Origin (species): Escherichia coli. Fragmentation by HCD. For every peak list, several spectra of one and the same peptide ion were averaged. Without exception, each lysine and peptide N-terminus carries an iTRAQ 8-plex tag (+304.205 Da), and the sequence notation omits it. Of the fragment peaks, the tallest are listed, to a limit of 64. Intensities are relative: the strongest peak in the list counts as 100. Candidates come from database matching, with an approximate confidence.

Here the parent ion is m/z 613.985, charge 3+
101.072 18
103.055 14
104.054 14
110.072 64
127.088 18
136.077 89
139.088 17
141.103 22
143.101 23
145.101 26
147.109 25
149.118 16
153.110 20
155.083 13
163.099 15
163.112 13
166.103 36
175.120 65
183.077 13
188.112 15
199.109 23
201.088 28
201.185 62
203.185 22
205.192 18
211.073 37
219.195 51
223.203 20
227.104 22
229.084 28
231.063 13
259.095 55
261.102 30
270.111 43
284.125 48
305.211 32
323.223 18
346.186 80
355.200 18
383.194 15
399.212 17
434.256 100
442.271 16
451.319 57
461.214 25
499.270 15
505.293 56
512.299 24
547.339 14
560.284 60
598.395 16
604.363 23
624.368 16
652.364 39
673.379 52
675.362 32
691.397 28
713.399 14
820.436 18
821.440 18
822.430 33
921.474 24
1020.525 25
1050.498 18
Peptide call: ELGSVN[Deamidated]DFIVDGNR 99%
Mods: deamidation on N6 | Chemical formula: C72[13C]7H126N21[15N]O28 | Calculated mass: 1838.9317 Da | Backbone bonds with an ion: 10 of 13
Fragment assignments:
101.072 18 none
103.055 14 none
104.054 14 none
110.072 64 none
127.088 18 none
136.077 89 none
139.088 17 none
141.103 22 none
143.101 23 none
145.101 26 none
147.109 25 none
149.118 16 none
153.110 20 none
155.083 13 none
163.099 15 none
163.112 13 none
166.103 36 none
175.120 65 y_1
183.077 13 none
188.112 15 none
199.109 23 none
201.088 28 none
201.185 62 none
203.185 22 none
205.192 18 none
211.073 37 none
219.195 51 none
223.203 20 none
227.104 22 none
229.084 28 none
231.063 13 none
259.095 55 none
261.102 30 none
270.111 43 none
284.125 48 none
305.211 32 cleaved tag
323.223 18 none
346.186 80 y_3
355.200 18 none
383.194 15 none
399.212 17 none
434.256 100 b_1
442.271 16 none
451.319 57 none
461.214 25 y_4
499.270 15 none
505.293 56 none
512.299 24 none
547.339 14 b_2
560.284 60 y_5
598.395 16 none
604.363 23 b_3
624.368 16 none
652.364 39 none
673.379 52 none
675.362 32 none
691.397 28 b_4
713.399 14 none
820.436 18 y_7
821.440 18 y_7 isotope
822.430 33 none
921.474 24 none
1020.525 25 b_7
1050.498 18 y_9